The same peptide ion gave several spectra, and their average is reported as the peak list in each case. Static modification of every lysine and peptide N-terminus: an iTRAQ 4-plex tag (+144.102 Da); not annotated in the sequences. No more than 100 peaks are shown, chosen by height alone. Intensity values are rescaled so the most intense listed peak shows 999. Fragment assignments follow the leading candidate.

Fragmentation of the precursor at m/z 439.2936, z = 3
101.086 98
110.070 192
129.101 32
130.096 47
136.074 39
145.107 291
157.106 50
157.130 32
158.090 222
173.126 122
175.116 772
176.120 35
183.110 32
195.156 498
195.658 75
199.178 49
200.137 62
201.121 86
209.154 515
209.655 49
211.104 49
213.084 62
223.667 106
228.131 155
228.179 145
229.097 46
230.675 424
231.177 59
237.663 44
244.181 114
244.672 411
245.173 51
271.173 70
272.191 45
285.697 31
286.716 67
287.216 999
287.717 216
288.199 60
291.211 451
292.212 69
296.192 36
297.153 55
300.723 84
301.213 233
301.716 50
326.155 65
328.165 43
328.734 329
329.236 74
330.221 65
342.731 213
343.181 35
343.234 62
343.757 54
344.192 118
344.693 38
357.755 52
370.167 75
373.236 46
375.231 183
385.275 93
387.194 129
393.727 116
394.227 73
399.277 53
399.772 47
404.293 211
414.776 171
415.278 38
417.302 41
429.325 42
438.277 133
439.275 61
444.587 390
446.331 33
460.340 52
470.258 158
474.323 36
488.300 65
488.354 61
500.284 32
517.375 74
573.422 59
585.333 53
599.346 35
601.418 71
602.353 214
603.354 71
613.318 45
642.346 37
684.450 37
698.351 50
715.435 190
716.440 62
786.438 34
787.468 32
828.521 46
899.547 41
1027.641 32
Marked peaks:
* 175.116 = y1
* 209.154 = b1(2+)
* 244.672 = b2(2+)
* 145.107 = intact tag
* 301.213 = b3(2+)
* 158.090 = y1-17
* 602.353 = y5
* 715.435 = y6
* 375.231 = y3
* 414.776 = b5(2+)
* 603.354 = y5 iso1
* 601.418 = b3
* 271.173 = y2-17
* 716.440 = y6 iso1
* 288.199 = y2
* 573.422 = a3
* 585.333 = y5-17
* 460.340 = a2
* 357.755 = b4(2+)
* 245.173 = b2(2+) iso1
* 157.106 = y1-18
* 301.716 = b3(2+) iso1
* 209.655 = b1(2+) iso1
* 828.521 = y7
* 417.302 = b1
* 899.547 = y8
* 415.278 = b5(2+) iso1
* 176.120 = y1 iso1
First choice: KAILNLSLR
Match confidence: high
Modified residues: only the fixed ones; Formula: C54[13C]6H110N16[15N]2O14; Cleavages seen: 8 of 8; From protein: Glutamine synthetase, chloroplastic/mitochondrial (GLN2, Q43127); Position in protein: 326-334; Order not shown by the fragments: none

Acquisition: Organism(s): Arabidopsis thaliana. The method of fragmentation was HCD.